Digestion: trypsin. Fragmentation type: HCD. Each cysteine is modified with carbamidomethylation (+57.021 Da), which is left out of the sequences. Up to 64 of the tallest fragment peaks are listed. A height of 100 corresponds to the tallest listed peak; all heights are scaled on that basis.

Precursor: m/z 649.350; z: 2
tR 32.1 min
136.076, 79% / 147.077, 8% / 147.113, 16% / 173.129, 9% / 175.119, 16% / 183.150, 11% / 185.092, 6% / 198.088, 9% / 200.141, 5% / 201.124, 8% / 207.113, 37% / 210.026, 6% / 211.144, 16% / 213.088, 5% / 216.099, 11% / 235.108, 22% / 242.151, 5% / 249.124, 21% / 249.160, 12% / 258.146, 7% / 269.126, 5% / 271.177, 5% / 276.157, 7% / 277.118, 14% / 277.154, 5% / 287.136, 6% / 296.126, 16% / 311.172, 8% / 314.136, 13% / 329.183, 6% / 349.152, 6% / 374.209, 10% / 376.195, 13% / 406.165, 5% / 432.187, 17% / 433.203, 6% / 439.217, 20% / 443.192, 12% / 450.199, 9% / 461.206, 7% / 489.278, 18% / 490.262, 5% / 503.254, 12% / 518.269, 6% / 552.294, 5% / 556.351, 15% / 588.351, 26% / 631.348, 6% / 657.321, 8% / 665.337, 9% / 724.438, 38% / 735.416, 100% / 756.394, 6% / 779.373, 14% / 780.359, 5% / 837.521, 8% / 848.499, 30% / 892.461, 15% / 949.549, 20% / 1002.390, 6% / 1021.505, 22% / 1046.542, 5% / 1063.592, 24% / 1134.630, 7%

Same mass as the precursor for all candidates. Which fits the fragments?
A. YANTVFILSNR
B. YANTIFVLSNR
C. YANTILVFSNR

B (YANTIFVLSNR). b and y ions matched to peaks: 10 for A, 12 for B and 10 for C.

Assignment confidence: 99%
Annotated peaks: {"y1": 175.119, "y3": 376.195, "y4": 489.278, "y5": 588.351, "y6": 735.416, "y7": 848.499, "y8": 949.549, "y9": 1063.592, "y10": 1134.630, "b2": 235.108, "b3": 349.152, "b4": 450.199, "b4-H2O": 432.187, "a2": 207.113, "internal-LS-CO": 173.129, "internal-NT-H2O": 198.088, "internal-LS": 201.124, "internal-NT": 216.099, "internal-ANT-H2O": 269.126, "internal-ANT": 287.136, "internal-NTI-H2O": 311.172, "internal-NTI": 329.183, "Y immonium": 136.076}